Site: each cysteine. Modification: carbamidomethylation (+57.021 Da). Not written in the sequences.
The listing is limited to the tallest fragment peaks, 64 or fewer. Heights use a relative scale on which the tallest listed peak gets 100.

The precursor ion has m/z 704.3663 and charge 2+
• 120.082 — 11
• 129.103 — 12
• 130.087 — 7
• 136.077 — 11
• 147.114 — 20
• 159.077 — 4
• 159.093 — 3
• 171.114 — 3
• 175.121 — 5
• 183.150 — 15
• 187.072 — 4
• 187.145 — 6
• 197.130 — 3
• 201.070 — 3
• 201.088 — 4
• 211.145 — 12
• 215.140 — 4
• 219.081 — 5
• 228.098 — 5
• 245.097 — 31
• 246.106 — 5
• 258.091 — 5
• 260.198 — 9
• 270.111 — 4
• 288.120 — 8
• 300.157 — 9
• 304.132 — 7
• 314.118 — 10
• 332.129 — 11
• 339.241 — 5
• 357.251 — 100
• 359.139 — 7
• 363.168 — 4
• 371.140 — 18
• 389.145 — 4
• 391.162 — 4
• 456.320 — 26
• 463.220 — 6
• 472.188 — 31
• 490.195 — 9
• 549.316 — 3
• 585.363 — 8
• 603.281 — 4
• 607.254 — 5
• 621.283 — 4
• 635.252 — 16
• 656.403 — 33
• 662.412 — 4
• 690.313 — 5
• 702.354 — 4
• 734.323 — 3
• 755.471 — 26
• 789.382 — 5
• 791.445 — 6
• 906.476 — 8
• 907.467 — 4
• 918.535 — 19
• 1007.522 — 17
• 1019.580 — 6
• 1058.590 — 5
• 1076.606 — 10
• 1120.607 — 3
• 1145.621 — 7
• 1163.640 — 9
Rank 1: [Acetyl]-AMSGTYVAEVPLK
Estimated confidence: 99%
Chemical formula: C63H102N14O20S | Calculated mass: 1406.7116 Da | Observed mass: 1406.718 Da
Explained peaks: 147.11 y1 +K | 260.20 y2 +L | 357.25 y3 +P | 456.32 y4 +V | 585.36 y5 +E | 656.40 y6 +A | 755.47 y7 +V | 918.54 y8 +Y | 1019.58 y9 +T | 1076.61 y10 +G | 1163.64 y11 +S | 245.10 b2 +[Acetyl]-AM | 332.13 b3 +S | 490.20 b5 +GT | 129.10 y1-H2O | 130.09 y1-NH3 | 339.24 y3-H2O | 1058.59 y10-H2O | 1145.62 y11-H2O | 314.12 b3-H2O | 371.14 b4-H2O | 472.19 b5-H2O | 635.25 b6-H2O | 734.32 b7-H2O | 304.13 a3 | 159.08 int GT | 171.11 int VA | 183.15 int PL-CO | 197.13 int VP | 201.07 int MS-H2O | 201.09 int AE | 211.15 int PL | 219.08 int MS | 300.16 int VAE | 463.22 int YVAE | 136.08 immonium Y

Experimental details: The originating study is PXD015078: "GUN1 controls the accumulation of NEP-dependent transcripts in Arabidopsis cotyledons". The sample derives from Arabidopsis thaliana. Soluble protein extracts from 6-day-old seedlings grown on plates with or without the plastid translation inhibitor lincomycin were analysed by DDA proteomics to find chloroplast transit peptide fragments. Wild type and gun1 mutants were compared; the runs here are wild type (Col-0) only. The digesting enzyme was trypsin. The instrument in this experiment was Q Exactive.